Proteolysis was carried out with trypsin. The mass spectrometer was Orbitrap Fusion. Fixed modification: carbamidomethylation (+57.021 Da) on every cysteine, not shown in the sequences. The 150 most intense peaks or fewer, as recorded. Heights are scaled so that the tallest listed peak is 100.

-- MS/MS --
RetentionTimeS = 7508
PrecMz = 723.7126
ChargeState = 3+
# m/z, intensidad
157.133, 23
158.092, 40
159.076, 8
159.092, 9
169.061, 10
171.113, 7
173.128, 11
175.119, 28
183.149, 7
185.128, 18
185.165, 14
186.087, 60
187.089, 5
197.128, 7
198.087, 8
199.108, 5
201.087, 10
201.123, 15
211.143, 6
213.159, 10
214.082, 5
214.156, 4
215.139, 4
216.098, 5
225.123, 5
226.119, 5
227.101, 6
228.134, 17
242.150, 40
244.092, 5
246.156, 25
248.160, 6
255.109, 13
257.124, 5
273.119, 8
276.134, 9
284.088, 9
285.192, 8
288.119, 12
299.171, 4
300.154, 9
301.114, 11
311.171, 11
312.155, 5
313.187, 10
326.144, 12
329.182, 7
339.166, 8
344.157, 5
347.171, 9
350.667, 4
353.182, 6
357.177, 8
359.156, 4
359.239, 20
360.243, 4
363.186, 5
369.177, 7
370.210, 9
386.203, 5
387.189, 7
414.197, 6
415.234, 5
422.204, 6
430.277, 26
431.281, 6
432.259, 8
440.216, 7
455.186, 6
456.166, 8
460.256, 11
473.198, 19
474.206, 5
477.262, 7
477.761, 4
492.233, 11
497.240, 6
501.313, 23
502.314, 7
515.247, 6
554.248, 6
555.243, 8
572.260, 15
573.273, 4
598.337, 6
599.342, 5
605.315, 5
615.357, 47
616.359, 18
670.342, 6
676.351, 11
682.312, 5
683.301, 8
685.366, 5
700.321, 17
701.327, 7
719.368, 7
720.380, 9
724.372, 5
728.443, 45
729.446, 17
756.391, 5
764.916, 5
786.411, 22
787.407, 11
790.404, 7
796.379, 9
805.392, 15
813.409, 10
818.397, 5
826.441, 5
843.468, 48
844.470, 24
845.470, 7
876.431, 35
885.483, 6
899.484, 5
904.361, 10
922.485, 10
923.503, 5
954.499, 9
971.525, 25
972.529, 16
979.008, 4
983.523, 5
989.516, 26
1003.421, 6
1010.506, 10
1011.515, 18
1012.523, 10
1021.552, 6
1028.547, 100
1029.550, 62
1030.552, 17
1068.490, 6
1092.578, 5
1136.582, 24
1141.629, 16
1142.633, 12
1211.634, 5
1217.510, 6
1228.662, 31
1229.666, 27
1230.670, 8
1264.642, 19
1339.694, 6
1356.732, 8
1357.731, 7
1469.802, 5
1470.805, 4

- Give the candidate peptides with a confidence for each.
  * NASAEVQLQSLGQDLNAALAR [99%]

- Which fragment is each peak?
    157.13 internal AL-CO
  158.09 a2
  159.08 internal AS
  169.06 b2-NH3
  171.11 internal LG
  173.13 internal SL-CO
  175.12 y1
  185.13 internal AL
  186.09 b2
  187.09 b2 M+1
  198.09 internal QS-H2O
  201.09 internal AE
  201.12 internal SL
  214.16 internal QL-CO
  216.10 internal QS
  228.13 internal VQ
  242.15 internal QL
  244.09 internal QD
  246.16 y2
  255.11 b3-H2O
  257.12 internal NAA
  273.12 b3
  288.12 internal SAE
  299.17 internal LGQ
  300.15 internal AEV
  301.11 internal GQD
  311.17 internal LQS-H2O
  326.14 b4-H2O
  329.18 internal LQS
  339.17 internal EVQ-H2O
  344.16 b4
  357.18 internal EVQ
  359.16 internal ASAE
  359.24 y3
  360.24 y3 M+1
  370.21 internal QLQ
  386.20 internal QSLG
  387.19 internal SAEV
  414.20 internal LGQD
  430.28 y4
  431.28 y4 M+1
  455.19 b5-H2O
  473.20 b5
  474.21 b5 M+1
  477.26 y9-H2O++
  477.76 y9-H2O++ M+1
  501.31 y5
  502.31 y5 M+1
  555.24 b6-NH3
  615.36 y6
  616.36 y6 M+1
  682.31 b7-H2O
  683.30 b7-NH3
  700.32 b7
  701.33 b7 M+1
  728.44 y7
  729.45 y7 M+1
  796.38 b8-NH3
  813.41 b8
  826.44 y8-NH3
  843.47 y8
  844.47 y8 M+1
  845.47 y8 M+2
  954.50 y9-NH3
  971.53 y9
  972.53 y9 M+1
  983.52 y19-H2O++
  1011.52 y10-NH3
  1012.52 y10-NH3 M+1
  1028.55 y10
  1029.55 y10 M+1
  1030.55 y10 M+2
  1141.63 y11
  1142.63 y11 M+1
  1211.63 y12-NH3
  1228.66 y12
  1229.67 y12 M+1
  1230.67 y12 M+2
  1339.69 y13-NH3
  1356.73 y13
  1357.73 y13 M+1
  1469.80 y14
  1470.81 y14 M+1

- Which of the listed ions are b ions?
  b2, b3, b4, b5, b7 and b8.

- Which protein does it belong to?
  OmpA domain protein (SPO3171, Q5LNN2, Ruegeria pomeroyi), residues 561 to 581.